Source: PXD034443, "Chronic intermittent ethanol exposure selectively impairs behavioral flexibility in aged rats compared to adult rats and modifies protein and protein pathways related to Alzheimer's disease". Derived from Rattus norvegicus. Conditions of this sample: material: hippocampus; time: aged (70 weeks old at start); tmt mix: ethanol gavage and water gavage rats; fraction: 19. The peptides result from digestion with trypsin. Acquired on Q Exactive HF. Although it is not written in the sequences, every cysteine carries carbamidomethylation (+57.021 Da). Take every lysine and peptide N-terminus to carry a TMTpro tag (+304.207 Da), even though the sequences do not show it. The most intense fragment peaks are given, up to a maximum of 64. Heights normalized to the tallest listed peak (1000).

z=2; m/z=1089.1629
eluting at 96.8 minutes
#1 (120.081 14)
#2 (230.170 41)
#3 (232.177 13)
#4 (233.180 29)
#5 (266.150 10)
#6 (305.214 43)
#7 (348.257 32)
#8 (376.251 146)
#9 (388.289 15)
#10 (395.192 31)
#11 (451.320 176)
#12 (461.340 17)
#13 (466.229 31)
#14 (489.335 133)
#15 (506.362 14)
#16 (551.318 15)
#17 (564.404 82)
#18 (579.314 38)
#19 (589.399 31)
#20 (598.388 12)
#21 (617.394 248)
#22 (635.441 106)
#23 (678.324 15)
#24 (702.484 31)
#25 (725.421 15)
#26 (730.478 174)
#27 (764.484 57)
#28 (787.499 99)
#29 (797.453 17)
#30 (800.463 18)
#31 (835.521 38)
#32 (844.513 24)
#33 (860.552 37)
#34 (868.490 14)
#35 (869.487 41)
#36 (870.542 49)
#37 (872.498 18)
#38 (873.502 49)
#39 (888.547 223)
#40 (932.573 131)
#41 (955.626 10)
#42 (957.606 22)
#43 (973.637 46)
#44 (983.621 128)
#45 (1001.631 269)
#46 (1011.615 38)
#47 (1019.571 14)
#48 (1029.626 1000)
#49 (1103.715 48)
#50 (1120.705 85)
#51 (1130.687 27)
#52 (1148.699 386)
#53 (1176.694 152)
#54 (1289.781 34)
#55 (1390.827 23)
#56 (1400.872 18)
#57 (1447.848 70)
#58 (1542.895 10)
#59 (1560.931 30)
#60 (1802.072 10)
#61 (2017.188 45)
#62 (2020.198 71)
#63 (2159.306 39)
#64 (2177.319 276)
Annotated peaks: 451.320: y(1); 564.404: y(2); 635.441: y(3); 764.484: y(4); 835.521: y(5); 932.573: y(6); 1029.626: y(7); 1176.694: y(8); 1289.781: y(9); 1390.827: y(10); 1447.848: y(11); 1560.931: y(12); 1802.072: y(14); 376.251: b(1); 489.335: b(2); 617.394: b(3); 730.478: b(4); 787.499: b(5); 888.547: b(6); 1001.631: b(7); 1148.699: b(8); 1542.895: b(12); 1011.615: y(7)-H2O; 870.542: b(6)-H2O; 983.621: b(7)-H2O; 1130.687: b(8)-H2O; 348.257: a(1); 461.340: a(2); 589.399: a(3); 702.484: a(4); 860.552: a(6); 973.637: a(7); 1120.705: a(8); 2177.319: parent; 266.150: PPA internal; 395.192: PPAE internal; 466.229: PPAEA internal; 579.314: PPAEAL internal; 120.081: imm(F); 305.214: whole tag
What it could be:
- ALQLGTLFPPAEALK (prob. 99%)
Elemental formula: C90[13C]14H171N19[15N]4O26
Calculated mass: 2176.3117 Da
Precursor error: -0.2 ppm
Matched intensity: 88%
Observed mass: 2176.311 Da
Residues whose order the peaks leave open: none